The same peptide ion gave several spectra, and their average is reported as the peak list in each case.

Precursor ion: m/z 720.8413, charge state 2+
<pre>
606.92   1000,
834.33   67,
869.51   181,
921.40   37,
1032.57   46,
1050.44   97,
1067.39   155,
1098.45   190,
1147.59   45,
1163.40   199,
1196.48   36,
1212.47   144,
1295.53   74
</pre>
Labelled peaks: 869.51 = y7+, 1098.45 = y9+, 1212.47 = y10+, 606.92 = y10++, 1067.39 = b9+, 1050.44 = b9-NH3+, 1163.40 = b10-NH3+
Sequence: DINNDNFSFINK
Probability correct: 90%
Could also be: none
Modified residues: none; Molecular formula: C63H93N17O22; Calculated mass: 1439.6681 Da; Explained intensity: 87%; Cleavages seen: 4 of 11; Residues whose order the peaks leave open: D1-I2, N4-D5, N6-F9, I10-K12

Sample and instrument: The sample was taken from Plasmodium falciparum. Precursor fragmentation: CID. Fragments were measured at unit resolution, so match them within 0.5 m/z.